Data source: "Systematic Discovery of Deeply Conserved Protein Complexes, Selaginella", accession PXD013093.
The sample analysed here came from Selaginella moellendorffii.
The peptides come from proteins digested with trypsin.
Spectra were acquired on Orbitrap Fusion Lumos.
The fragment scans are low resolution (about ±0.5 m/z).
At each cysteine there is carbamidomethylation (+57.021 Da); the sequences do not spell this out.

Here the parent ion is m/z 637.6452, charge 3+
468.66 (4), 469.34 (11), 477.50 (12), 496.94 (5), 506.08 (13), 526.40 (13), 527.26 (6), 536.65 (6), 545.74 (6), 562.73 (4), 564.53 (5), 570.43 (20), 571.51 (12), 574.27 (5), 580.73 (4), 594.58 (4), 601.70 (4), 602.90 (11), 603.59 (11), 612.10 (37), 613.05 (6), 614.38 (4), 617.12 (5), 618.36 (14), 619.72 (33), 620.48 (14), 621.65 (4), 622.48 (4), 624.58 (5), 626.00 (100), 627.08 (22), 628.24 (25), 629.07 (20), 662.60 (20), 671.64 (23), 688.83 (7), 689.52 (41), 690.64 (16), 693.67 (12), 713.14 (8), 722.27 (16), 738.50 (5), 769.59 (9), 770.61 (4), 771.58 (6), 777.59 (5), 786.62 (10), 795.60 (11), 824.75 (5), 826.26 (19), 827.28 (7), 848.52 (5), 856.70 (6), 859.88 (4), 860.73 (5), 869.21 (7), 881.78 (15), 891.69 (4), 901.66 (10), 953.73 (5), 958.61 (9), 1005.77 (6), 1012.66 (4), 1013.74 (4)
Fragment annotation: {"b5": 689.52, "y11++": 612.10, "b12++": 671.64, "b12-H2O++": 662.60, "y4": 570.43, "b5 isotope": 690.64, "b13++": 722.27, "y9++": 506.08, "b4": 526.40, "y8++": 477.50, "y12++": 693.67, "y3": 469.34, "b14++": 795.60, "b7": 901.66, "b6 or b14-H2O++": 786.62, "y6": 769.59, "b8": 958.61, "b13-H2O++": 713.14, "y8": 953.73, "y6 isotope": 770.61}
Hits:
#1 HLFQYPDGPSQATFFR (very high, 99%)
PTMs: none | Elemental formula: C90H123N23O24 | Monoisotopic mass: 1909.9111 Da | Precursor mass error: +1.4 ppm | Explained intensity: 40% | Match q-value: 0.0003